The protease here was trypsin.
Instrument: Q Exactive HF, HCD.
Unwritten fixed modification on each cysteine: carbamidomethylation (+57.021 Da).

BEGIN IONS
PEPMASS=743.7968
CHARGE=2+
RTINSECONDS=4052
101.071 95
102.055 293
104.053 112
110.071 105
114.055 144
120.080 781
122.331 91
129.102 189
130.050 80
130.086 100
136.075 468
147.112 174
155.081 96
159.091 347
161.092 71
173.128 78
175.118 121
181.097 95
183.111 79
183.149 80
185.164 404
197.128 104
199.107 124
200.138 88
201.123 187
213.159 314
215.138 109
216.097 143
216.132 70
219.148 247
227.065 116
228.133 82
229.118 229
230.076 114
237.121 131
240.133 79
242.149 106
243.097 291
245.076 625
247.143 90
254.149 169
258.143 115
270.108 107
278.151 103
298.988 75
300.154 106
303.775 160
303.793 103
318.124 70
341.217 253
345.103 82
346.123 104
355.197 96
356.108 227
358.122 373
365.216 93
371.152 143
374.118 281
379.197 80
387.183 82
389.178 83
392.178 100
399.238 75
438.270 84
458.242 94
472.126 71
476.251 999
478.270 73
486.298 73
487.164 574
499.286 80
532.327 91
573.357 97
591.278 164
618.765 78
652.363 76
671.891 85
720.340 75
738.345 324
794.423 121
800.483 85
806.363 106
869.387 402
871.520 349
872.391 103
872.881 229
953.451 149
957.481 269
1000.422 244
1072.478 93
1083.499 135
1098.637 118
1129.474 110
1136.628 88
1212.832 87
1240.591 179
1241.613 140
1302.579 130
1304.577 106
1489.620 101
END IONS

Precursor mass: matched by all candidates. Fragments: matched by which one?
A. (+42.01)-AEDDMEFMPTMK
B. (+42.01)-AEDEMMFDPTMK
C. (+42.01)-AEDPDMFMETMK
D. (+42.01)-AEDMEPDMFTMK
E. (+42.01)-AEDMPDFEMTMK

(+42.01)-AEDEMMFDPTMK, labeled B. Looking at matched b and y ions, we get 8 for A, 13 for B, 7 for C, 8 for D and 7 for E.

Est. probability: 99%
Peak labels: 476.251 [y4]; 120.080 [imm. F]; 487.164 [b4]; 869.387 [y7]; 358.122 [b3]; 738.345 [y6]; 102.055 [imm. E]; 243.097 [b2]; 374.118 [internal EDE]; 1000.422 [y8]; 356.108 [internal EDE-H2O]; 129.102 [y1-H2O]; 147.112 [y1]; 591.278 [y5]; 114.055 [b1]; 104.053 [imm. M]; 1129.474 [y9]; 278.151 [y2]; 130.086 [y1-NH3]; 458.242 [y4-H2O]; 379.197 [y3]; 720.340 [y6-H2O]